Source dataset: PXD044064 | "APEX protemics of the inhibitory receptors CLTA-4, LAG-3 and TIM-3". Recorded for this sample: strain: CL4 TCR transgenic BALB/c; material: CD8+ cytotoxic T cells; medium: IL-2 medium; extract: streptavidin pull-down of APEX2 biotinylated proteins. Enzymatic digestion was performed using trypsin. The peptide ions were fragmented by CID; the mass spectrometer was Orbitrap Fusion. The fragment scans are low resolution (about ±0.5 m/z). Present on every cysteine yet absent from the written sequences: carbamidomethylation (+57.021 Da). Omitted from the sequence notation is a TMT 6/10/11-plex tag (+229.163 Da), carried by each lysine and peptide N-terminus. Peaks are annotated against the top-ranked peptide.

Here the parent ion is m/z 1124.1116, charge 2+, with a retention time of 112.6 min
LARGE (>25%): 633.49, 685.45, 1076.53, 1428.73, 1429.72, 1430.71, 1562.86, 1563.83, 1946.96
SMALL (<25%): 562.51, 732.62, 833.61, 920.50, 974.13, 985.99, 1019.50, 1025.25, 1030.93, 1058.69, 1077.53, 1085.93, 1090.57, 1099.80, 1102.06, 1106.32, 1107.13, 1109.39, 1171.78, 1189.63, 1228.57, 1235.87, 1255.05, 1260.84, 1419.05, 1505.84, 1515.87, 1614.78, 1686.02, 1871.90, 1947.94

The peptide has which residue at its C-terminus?
Lysine, i.e. K.

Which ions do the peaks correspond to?
m/z 562.51: y2 +WK
m/z 633.49: y3 +A
m/z 732.62: y4 +V
m/z 833.61: y5 +T
m/z 1019.50: y6 +W
m/z 1076.53: y7 +G
m/z 1189.63: y8 +L
m/z 1260.84: y9 +A
m/z 1419.05: y11 +GT
m/z 1505.84: y12 +S
m/z 1562.86: y13 +G
m/z 1946.96: y17
m/z 974.13: y17²⁺
m/z 685.45: b5
m/z 1228.57: b12
m/z 1515.87: b14 +WT
m/z 1614.78: b15 +V
m/z 1686.02: b16 +A
m/z 1871.90: b17 +W
m/z 1058.69: b10 or y7-H2O
m/z 1171.78: b11 or y8-H2O
m/z 1077.53: y7 isotope
m/z 1563.83: y13 isotope
m/z 1947.94: y17 isotope

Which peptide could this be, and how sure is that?
* APATDGSGTALGWTVAWK (0.99)

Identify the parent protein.
Streptavidin (P22629, Streptomyces avidinii), residues 87 to 104.

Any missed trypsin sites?
No.